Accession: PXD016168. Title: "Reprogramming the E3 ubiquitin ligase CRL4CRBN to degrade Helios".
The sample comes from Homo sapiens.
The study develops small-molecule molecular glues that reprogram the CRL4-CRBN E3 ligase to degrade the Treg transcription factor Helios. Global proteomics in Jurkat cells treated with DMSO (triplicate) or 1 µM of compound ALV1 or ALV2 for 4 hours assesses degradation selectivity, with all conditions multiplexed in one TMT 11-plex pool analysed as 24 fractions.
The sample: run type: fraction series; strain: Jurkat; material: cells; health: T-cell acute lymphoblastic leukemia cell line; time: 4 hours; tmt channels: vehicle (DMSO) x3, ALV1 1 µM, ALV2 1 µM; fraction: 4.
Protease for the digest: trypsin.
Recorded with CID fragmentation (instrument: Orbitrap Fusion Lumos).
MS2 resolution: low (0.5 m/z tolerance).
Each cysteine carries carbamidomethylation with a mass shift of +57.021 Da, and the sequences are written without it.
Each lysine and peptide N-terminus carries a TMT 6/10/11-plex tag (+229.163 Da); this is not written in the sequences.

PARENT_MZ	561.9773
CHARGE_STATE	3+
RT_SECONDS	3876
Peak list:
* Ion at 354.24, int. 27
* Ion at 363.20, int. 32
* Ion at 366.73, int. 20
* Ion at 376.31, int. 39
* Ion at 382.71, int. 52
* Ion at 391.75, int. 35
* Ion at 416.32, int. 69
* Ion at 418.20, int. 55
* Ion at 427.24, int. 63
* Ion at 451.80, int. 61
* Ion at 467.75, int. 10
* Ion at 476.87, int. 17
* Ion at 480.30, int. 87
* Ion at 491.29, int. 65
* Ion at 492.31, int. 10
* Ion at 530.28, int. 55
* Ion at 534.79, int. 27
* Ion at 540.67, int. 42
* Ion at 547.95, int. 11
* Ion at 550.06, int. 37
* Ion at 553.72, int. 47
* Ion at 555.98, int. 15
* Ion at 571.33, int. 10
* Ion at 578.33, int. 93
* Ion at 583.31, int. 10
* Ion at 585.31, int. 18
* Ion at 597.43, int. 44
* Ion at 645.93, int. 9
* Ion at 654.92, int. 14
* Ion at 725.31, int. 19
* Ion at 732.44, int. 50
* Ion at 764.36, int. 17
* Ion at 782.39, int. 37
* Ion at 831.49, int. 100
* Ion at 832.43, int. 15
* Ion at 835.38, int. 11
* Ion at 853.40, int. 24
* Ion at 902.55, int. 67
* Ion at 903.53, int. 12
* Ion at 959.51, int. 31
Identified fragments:
376.31	y1
491.29	y2
578.33	y3
725.31	y4
363.20	y4^2+
782.39	y5
391.75	y5^2+
853.40	y6
427.24	y6^2+
476.87	y7^2+
585.31	b3
732.44	b4
366.73	b4^2+
831.49	b5
416.32	b5^2+
902.55	b6
451.80	b6^2+
959.51	b7
480.30	b7^2+
553.72	b8^2+
597.43	b9^2+
764.36	y5-H2O
835.38	y6-H2O
467.75	y7-H2O^2+
645.93	b10-H2O^2+
654.92	b10^2+ or y10-H2O^2+
555.98	prec-H2O^3+
492.31	y2 M+1
832.43	b5 M+1
903.53	b6 M+1
Proposed peptides:
#1 QNLFVAGM[+15.9949]SDK [0.98]
Molecular formula: C68[13C]8H124N16[15N]2O22S; Monoisotopic mass: 1682.9067 Da; Bonds covered: 8 of 10; Source protein: Pre-mRNA-processing factor 17 (CDC40, O60508); Location: 388-398; Taxon: Homo sapiens; Observed mass: 1682.910 Da; Residues whose order the peaks leave open: Q1-L3